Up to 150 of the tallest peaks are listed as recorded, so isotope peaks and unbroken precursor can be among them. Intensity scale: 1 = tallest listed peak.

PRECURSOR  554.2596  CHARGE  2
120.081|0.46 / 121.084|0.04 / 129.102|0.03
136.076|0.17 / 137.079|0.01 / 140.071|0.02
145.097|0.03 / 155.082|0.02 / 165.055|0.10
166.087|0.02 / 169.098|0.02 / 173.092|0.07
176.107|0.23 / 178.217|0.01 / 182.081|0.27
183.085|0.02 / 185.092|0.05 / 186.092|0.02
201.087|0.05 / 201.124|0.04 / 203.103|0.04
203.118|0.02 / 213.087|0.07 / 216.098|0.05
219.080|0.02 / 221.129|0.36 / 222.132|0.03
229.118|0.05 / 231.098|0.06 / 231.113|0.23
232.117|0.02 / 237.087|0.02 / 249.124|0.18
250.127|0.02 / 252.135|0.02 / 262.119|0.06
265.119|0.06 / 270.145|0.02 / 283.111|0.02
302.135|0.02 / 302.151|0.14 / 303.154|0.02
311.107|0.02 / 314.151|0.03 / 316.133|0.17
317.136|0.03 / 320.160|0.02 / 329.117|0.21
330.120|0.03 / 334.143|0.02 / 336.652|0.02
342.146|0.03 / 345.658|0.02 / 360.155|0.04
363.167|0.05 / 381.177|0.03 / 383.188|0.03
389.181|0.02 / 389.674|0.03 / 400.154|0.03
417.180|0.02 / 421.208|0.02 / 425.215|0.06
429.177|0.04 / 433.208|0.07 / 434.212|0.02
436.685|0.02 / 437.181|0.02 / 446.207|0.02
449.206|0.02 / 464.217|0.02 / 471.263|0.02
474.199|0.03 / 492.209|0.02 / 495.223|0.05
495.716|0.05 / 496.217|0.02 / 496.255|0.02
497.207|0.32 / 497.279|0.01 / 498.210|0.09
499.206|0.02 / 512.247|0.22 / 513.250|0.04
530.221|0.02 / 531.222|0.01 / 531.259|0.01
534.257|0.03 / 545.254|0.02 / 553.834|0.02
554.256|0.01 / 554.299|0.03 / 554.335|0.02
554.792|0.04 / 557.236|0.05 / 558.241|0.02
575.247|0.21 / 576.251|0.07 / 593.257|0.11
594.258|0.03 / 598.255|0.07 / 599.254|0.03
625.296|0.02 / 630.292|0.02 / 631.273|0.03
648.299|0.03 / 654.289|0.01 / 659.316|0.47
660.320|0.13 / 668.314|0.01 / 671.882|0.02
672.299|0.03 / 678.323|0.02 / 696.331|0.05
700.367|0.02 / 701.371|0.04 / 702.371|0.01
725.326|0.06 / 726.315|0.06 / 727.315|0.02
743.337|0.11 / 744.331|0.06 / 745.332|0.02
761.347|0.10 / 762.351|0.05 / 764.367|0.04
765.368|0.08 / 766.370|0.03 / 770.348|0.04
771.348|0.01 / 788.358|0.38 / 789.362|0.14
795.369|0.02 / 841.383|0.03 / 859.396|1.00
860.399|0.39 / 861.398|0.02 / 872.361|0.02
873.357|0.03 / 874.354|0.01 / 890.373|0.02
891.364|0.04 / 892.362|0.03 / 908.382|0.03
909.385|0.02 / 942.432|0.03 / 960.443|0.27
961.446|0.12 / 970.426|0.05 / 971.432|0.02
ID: FTAEFSSRY (high, 98%)
Formula: C51H70N12O16; Error: +1.2 ppm; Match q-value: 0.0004; From protein: FAS-associated factor 1 (FAF1, Q9UNN5); Protein's organism: Homo sapiens; Neutral mass: 1106.505 Da; Order not fixed by the main ion series: S7-R8
Assigned peaks: Imm-F at 120.081, Imm-F 13C at 121.084, Imm-Y at 136.076, Imm-Y 13C at 137.079, TA-28 internal at 145.097, TA-18 internal at 155.082, TA internal at 173.092, y1 at 182.081, y1 13C at 183.085, AE internal at 201.087, a2 at 221.129, a2 13C at 222.132, b2-18 at 231.113, b2-18 13C at 232.117, b2 at 249.124, b2 13C at 250.127, TAE internal at 302.135, b3-18 at 302.151, b3-18 13C at 303.154, b3 at 320.160, a4 at 421.208, y3 at 425.215, b4 at 449.206, y4-17 at 495.223, y4 at 512.247, y4 13C at 513.250, p-18(2+) at 545.254, p(2+) at 554.256, y5 at 659.316, y5 13C at 660.320, y6 at 788.358, y6 13C at 789.362, y7-18 at 841.383, y7 at 859.396, y7 13C at 860.399, y7 13C2 at 861.398, y8-18 at 942.432, y8 at 960.443, y8 13C at 961.446

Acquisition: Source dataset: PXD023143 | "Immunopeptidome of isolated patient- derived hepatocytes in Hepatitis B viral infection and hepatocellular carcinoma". Sample species: Homo sapiens. Recorded for this sample: extract: HLA-I bound peptides (immunoprecipitation). Protease: none. The fragmentation method was HCD, and the measurements were made on Orbitrap Fusion Lumos.